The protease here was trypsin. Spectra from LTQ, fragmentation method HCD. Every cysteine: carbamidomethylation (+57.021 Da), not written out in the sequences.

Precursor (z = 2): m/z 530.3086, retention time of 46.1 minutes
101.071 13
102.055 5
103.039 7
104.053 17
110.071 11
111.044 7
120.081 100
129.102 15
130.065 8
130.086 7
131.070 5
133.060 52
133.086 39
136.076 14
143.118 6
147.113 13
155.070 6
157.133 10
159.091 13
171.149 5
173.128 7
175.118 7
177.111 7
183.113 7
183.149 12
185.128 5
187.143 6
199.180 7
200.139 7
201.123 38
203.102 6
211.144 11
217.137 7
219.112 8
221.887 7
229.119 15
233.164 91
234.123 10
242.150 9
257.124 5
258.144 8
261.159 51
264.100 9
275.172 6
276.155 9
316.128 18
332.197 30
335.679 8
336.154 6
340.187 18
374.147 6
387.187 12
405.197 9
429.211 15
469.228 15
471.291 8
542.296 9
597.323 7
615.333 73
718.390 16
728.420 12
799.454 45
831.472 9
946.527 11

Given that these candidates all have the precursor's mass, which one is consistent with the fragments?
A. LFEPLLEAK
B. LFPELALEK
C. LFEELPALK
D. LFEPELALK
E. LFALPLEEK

Select E (LFALPLEEK). Per candidate, the matched b and y ions number 4 for A, 5 for B, 4 for C, 4 for D and 9 for E.

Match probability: 0.99
Interpreted peaks: {"102.06": "imm(E)", "120.08": "imm(F)", "129.10": "y1-H2O", "130.09": "y1-NH3", "147.11": "y1", "157.13": "int. AL-CO", "183.15": "int. LP-CO", "185.13": "int. AL", "211.14": "int. LP", "219.11": "int. FA", "233.16": "a2", "258.14": "y2-H2O", "261.16": "b2", "276.16": "y2", "332.20": "b3", "340.19": "int. PLE", "387.19": "y3-H2O", "405.20": "y3", "469.23": "int. PLEE", "597.32": "y5-H2O", "615.33": "y5", "728.42": "y6", "799.45": "y7", "946.53": "y8"}